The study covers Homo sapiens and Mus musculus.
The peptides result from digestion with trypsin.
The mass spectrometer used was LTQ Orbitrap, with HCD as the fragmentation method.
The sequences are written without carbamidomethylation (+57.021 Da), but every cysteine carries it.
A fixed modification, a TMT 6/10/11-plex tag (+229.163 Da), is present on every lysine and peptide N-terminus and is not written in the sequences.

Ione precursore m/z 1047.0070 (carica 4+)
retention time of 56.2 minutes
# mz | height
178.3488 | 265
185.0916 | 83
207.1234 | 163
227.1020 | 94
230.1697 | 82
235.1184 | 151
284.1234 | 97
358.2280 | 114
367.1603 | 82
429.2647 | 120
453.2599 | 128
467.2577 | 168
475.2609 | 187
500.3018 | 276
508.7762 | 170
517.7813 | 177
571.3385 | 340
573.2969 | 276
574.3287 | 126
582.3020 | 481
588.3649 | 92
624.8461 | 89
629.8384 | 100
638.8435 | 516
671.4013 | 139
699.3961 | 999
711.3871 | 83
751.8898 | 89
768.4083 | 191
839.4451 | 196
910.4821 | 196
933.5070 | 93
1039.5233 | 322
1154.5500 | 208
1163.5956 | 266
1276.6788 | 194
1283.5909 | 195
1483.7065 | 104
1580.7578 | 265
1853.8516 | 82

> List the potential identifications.
QAAAQPHTEIPEGTTAEEAGIGDTPSLEDEAAGHVTQAR, probability 99%

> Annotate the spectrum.
185.0916 [internal PS]; 207.1234 [internal PH-CO]; 227.1020 [internal PE]; 230.1697 [intact tag]; 235.1184 [internal PH]; 284.1234 [internal PEG]; 358.2280 [b1]; 429.2647 [b2]; 467.2577 [b7++]; 475.2609 [y4]; 500.3018 [b3]; 508.7762 [b8-H2O++]; 517.7813 [b8++]; 571.3385 [b4]; 573.2969 [b9-H2O++]; 574.3287 [y5]; 582.3020 [b9++]; 629.8384 [b10-H2O++]; 638.8435 [b10++]; 671.4013 [a5]; 699.3961 [b5]; 711.3871 [y6]; 751.8898 [b12++]; 768.4083 [y7]; 839.4451 [y8]; 910.4821 [y9]; 933.5070 [b7]; 1039.5233 [y10]; 1154.5500 [y11]; 1163.5956 [b9]; 1276.6788 [b10]; 1283.5909 [y12]; 1483.7065 [y14]; 1580.7578 [y15]; 1853.8516 [y18]

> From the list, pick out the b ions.
b1, b2, b3, b4, b5, b7, b8, b9, b10 and b12.

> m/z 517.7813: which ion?
m/z 517.7813 represents b8++, namely the first 8 residues (QAAAQPHT), charge 2+.

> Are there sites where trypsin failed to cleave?
No missed sites.

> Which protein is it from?
Isoform Tau-C of Microtubule-associated protein tau (MAPT, P10636-5, Homo sapiens), residues 88 to 126.